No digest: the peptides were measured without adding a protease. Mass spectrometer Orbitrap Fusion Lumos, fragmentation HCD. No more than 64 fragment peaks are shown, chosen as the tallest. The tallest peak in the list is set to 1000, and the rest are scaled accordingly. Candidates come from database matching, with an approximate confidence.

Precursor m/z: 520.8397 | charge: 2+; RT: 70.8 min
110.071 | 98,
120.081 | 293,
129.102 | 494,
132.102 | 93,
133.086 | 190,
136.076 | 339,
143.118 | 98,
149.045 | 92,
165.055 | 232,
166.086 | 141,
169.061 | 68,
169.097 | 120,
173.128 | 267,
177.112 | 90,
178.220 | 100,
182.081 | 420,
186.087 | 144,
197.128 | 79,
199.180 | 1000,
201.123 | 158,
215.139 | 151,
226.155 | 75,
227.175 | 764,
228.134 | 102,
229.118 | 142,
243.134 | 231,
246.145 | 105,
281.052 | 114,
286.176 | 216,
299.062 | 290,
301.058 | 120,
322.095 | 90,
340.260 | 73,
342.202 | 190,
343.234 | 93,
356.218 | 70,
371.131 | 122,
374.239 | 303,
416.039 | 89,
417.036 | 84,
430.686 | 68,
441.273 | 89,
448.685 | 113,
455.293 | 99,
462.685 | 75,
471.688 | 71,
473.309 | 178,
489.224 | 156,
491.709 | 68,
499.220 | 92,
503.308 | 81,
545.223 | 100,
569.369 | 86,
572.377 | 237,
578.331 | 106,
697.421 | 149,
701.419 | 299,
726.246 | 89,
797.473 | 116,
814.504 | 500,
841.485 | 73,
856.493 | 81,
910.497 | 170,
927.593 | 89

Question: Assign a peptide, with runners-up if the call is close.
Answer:
1. LLLEVVKQV (confidence 0.99)

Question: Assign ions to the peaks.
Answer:
a2: 199.180
b2: 227.175
y2-H2O: 228.134
y2-NH3: 229.118
y2: 246.145
b3: 340.260
int. LEV: 342.202
int. LLE: 356.218
y3: 374.239
int. LEVV: 441.273
y8-H2O^2: 455.293
y4: 473.309
y5: 572.377
y6: 701.419
y7-NH3: 797.473
y7: 814.504
y8: 927.593

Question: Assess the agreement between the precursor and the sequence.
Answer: The mass error is +0.7 ppm, as the calculated m/z is 520.8393.